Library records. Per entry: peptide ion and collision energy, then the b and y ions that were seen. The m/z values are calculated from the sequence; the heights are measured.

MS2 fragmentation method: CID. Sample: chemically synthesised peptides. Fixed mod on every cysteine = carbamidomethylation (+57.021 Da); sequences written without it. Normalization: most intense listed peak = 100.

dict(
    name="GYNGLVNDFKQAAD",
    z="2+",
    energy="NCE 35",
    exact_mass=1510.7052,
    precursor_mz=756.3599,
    peak_list=[(276.12,2,"y3+"),(335.14,1,"b3+"),(404.18,4,"y4+"),(505.24,7,"b5+"),(532.27,7,"y5+"),(589.30,2,"y11++"),(604.31,14,"b6+"),(618.80,6,"b11++"),(646.32,12,"y12++"),(654.32,44,"b12++"),(679.34,8,"y6+"),(689.84,100,"b13++"),(718.35,7,"b7+"),(727.85,5,"y13++"),(794.37,7,"y7+"),(833.38,4,"b8+"),(908.41,27,"y8+"),(980.45,6,"b9+"),(1007.48,17,"y9+"),(1108.54,8,"b10+"),(1120.56,2,"y10+"),(1177.58,3,"y11+"),(1236.60,8,"b11+"),(1307.64,6,"b12+")]
)

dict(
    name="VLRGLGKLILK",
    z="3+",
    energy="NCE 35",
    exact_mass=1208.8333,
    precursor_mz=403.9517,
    peak_list=[(130.60,1,"y2++"),(147.11,35,"y1+"),(185.13,23,"b3++"),(187.14,4,"y3++"),(213.16,8,"b2+"),(213.64,3,"b4++"),(243.69,14,"y4++"),(260.20,23,"y2+"),(270.19,7,"b5++"),(307.73,10,"y5++"),(336.24,15,"y6++"),(362.75,35,"b7++"),(369.26,18,"b3+"),(373.28,37,"y3+"),(392.79,10,"y7++"),(419.29,46,"b8++"),(421.30,1,"y8++"),(426.28,6,"b4+"),(475.83,100,"b9++"),(486.36,70,"y4+"),(499.35,31,"y9++"),(532.37,59,"b10++"),(539.37,45,"b5+"),(555.89,61,"y10++"),(596.39,38,"b6+"),(614.46,8,"y5+"),(671.48,11,"y6+"),(724.48,23,"b7+"),(837.57,15,"b8+"),(950.65,3,"b9+")]
)

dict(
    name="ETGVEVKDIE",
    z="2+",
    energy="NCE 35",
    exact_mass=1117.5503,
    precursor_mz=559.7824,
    peak_list=[(231.10,5,"b2+"),(261.14,8,"y2+"),(288.12,3,"b3+"),(302.17,1,"y5++"),(372.20,5,"b7++"),(376.17,6,"y3+"),(387.19,13,"b4+"),(416.23,3,"y7++"),(429.71,13,"b8++"),(444.74,6,"y8++"),(486.26,61,"b9++"),(495.26,44,"y9++"),(504.27,61,"y4+"),(516.23,20,"b5+"),(603.33,70,"y5+"),(615.30,16,"b6+"),(732.38,100,"y6+"),(743.39,7,"b7+"),(831.45,3,"y7+"),(858.42,13,"b8+"),(888.47,26,"y8+"),(971.50,59,"b9+"),(989.51,2,"y9+")]
)

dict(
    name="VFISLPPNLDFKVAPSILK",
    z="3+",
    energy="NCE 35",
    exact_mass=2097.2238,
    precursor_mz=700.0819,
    peak_list=[(247.14,4,"b2+"),(360.23,2,"b3+"),(447.26,4,"b4+"),(501.82,2,"y9++"),(557.37,1,"y5+"),(560.34,12,"b5+"),(628.40,2,"y6+"),(657.40,3,"b6+"),(672.90,6,"y12++"),(686.39,5,"b12++"),(721.42,1,"y13++"),(769.95,100,"y14++"),(771.44,22,"b14++"),(819.97,1,"b15++"),(826.49,6,"y15++"),(855.57,2,"y8+"),(863.48,1,"b16++"),(870.01,26,"y16++"),(920.02,3,"b17++"),(926.55,35,"y17++"),(976.57,1,"b18++"),(981.58,1,"b9+")]
)

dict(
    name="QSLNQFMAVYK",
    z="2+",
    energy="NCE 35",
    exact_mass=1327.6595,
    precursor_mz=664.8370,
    peak_list=[(310.18,100,"y2+"),(329.18,27,"b3+"),(409.24,47,"y3+"),(443.22,7,"b4+"),(480.28,60,"y4+"),(500.75,20,"y8++"),(557.29,13,"y9++"),(571.28,7,"b5+"),(600.81,33,"y10++"),(611.32,67,"y5+"),(758.39,100,"y6+"),(886.45,47,"y7+"),(920.43,13,"b8+"),(1000.49,40,"y8+"),(1019.50,7,"b9+"),(1113.58,20,"y9+"),(1182.56,13,"b10+")]
)

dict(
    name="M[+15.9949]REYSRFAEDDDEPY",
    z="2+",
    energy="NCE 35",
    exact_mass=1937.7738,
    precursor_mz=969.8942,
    peak_list=[(593.77,16,"b9++"),(651.28,47,"b10++"),(708.80,95,"b11++"),(766.31,100,"b12++"),(830.83,89,"b13++"),(879.36,11,"b14++"),(896.38,16,"y14++")]
)

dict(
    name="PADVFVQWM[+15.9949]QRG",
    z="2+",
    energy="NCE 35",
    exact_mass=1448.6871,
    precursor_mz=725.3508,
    peak_list=[(232.14,2,"y2+"),(284.12,37,"b3+"),(360.20,9,"y3+"),(383.19,25,"b4+"),(411.19,1,"y6++"),(507.23,26,"y4+"),(530.26,35,"b5+"),(534.26,2,"y8++"),(583.79,5,"y9++"),(629.33,41,"b6+"),(641.31,7,"y10++"),(676.82,5,"y11++"),(687.83,47,"b11++"),(693.31,100,"y5+"),(757.39,31,"b7+"),(821.37,84,"y6+"),(920.44,66,"y7+"),(943.47,13,"b8+"),(1067.51,61,"y8+"),(1090.50,7,"b9+"),(1166.58,10,"y9+"),(1218.56,4,"b10+"),(1281.60,11,"y10+"),(1352.64,2,"y11+")]
)